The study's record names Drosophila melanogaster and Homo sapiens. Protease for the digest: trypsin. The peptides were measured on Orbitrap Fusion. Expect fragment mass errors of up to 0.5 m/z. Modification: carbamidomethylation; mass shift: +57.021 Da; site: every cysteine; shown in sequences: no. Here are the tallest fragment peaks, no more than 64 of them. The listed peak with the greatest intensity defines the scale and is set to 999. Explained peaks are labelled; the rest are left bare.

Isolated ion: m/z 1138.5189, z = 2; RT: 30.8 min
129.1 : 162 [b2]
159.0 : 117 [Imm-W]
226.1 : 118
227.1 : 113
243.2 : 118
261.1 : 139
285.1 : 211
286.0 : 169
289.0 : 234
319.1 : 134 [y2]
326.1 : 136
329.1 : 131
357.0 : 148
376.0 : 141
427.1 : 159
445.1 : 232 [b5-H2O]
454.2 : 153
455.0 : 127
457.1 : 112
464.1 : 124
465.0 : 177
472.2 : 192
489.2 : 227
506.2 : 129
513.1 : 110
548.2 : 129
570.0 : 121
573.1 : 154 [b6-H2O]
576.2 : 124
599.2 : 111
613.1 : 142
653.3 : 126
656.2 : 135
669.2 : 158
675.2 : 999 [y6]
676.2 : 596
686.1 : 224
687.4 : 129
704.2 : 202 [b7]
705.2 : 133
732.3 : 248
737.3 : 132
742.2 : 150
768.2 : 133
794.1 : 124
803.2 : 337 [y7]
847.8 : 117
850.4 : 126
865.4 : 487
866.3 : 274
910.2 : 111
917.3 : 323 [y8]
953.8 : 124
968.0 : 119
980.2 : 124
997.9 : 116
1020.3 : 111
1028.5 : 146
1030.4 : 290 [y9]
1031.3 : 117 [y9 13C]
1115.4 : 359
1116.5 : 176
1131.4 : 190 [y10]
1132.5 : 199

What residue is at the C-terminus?
Tryptophan, written W.

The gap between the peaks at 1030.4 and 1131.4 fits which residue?
The gap amounts to 101.0; the matching residue is threonine (T) at residue mass 101.0.

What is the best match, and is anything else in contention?
1. GASSCQIYFMTLNKPGMANW | 99%

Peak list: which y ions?
y2, y6, y7, y8, y9 and y10.

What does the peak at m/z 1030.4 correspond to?
Identity of m/z 1030.4: y9 - the last 9 residues (LNKPGMANW), charge 1+.